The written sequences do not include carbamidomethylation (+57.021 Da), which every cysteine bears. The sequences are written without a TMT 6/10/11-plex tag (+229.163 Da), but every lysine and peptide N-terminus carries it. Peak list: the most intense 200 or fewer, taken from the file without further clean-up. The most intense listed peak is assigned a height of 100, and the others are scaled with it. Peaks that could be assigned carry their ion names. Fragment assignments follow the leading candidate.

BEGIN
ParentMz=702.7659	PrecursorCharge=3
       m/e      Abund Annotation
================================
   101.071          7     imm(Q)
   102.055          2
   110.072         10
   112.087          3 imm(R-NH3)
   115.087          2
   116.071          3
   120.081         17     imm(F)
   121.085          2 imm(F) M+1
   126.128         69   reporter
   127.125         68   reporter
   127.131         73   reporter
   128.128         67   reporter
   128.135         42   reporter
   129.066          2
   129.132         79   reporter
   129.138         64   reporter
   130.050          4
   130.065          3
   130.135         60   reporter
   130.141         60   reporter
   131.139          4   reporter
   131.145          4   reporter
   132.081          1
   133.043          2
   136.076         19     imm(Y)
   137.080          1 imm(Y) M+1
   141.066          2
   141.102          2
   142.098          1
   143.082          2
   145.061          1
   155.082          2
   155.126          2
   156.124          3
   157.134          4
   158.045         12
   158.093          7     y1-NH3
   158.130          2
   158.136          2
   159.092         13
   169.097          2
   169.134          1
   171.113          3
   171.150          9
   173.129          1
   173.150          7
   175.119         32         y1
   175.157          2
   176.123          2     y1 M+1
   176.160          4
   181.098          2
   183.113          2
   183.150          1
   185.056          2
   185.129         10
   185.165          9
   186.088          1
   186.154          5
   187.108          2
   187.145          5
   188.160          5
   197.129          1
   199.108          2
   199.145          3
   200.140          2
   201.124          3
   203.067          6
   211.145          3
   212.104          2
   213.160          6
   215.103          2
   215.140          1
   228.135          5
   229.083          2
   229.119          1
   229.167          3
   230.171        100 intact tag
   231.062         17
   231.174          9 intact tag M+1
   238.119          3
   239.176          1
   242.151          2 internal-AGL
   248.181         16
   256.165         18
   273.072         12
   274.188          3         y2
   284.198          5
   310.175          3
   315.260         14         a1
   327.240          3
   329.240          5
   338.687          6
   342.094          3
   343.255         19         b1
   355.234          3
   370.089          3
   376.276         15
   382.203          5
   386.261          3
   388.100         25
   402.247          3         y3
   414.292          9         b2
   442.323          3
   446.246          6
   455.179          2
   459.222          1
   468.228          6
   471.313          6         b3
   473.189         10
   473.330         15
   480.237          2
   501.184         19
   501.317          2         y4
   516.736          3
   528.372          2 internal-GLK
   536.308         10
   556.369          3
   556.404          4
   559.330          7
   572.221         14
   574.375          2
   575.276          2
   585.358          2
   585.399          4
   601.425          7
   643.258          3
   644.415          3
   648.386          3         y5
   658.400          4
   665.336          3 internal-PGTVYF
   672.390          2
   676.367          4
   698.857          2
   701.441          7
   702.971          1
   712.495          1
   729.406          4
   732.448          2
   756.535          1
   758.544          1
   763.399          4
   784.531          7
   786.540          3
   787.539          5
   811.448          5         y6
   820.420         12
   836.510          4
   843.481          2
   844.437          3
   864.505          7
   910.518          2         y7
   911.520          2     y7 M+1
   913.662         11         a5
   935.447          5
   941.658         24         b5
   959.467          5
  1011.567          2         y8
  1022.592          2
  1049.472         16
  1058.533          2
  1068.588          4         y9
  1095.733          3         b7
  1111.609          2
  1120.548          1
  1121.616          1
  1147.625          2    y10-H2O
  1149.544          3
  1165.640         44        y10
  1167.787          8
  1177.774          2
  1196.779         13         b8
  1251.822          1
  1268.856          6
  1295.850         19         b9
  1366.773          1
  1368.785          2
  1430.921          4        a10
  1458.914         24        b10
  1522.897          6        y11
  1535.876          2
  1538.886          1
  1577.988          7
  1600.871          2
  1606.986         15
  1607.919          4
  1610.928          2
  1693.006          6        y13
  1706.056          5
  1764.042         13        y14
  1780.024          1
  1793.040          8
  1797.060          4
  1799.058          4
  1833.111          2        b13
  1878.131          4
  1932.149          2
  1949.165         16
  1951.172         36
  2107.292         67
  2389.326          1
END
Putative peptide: LAGLKPGTVYFVQVR, probability 0.99
Modified residues: only the fixed ones
Cleavages seen: 14 of 14
Measured neutral mass: 2105.276 Da

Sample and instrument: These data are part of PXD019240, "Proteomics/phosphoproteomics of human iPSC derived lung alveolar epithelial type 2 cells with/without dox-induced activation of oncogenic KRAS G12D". Sample species: Homo sapiens. Sample conditions: strain: iPSC line with NKX2-1 GFP and SFTPC tdTomato reporters; material: iPSC-derived alveolar epithelial type 2 cells; genotype: doxycycline-inducible KRAS G12D in AAVS1; extract: whole proteome; tmt mix: doxycycline vs vehicle. The protein sample was treated with trypsin for digestion. MS used: Q Exactive HF-X. Charge deconvolution was applied to those fragments whose charge was readable.